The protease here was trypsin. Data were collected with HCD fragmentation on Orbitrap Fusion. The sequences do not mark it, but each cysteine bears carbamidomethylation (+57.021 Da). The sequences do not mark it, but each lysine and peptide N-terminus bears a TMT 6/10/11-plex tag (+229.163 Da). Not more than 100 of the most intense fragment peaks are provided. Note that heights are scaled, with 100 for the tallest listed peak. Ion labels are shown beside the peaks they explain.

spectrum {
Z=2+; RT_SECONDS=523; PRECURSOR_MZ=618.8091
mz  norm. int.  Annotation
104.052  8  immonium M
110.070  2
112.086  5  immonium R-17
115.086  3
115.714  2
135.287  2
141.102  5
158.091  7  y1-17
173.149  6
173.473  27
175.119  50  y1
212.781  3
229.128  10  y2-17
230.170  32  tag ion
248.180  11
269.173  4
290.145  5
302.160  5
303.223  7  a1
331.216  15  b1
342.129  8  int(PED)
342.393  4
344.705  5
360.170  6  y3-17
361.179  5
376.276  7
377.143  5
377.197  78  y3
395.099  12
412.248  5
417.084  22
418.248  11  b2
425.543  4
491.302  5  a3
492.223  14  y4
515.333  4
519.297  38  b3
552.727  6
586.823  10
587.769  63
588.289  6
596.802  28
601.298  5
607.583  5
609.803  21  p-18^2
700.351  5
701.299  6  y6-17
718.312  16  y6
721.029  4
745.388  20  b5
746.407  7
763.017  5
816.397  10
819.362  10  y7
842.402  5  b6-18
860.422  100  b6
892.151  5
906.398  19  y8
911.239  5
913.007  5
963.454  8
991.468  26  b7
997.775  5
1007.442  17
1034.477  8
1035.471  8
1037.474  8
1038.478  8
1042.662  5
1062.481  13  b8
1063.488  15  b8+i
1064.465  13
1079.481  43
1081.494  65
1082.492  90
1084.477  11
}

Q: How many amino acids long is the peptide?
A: 9 residues in total.

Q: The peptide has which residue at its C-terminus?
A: Arginine (R)

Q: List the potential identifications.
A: TSTPEDMAR - 99%